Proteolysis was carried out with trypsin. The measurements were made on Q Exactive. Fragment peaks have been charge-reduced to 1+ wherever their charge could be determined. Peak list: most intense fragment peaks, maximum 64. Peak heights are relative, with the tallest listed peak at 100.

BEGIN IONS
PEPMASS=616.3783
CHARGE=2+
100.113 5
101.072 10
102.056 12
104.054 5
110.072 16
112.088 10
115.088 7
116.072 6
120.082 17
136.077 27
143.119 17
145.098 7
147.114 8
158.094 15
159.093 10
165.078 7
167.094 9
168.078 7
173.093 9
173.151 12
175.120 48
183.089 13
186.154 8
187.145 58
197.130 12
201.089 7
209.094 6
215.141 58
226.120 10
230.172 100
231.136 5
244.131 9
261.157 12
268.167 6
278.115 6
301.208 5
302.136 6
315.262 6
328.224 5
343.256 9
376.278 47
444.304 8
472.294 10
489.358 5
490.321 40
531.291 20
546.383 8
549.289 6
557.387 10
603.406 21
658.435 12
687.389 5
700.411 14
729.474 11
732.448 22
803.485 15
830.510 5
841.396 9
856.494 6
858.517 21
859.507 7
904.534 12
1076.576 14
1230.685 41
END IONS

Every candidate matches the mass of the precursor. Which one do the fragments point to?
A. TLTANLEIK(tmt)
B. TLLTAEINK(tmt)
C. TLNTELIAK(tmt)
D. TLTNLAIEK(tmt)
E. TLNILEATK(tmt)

It's B: TLLTAEINK(tmt). Matched b and y ions stand at 4 for A, 8 for B, 3 for C, 3 for D and 3 for E.

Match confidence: 0.99
Annotation:
230.17 → whole tag
215.14 → b2
187.15 → a2
376.28 → y1
490.32 → y2
732.45 → y4
603.41 → y3
803.49 → y5
904.53 → y6
197.13 → b2-H2O
102.06 → imm. E
302.14 → int(TAE)
328.22 → b3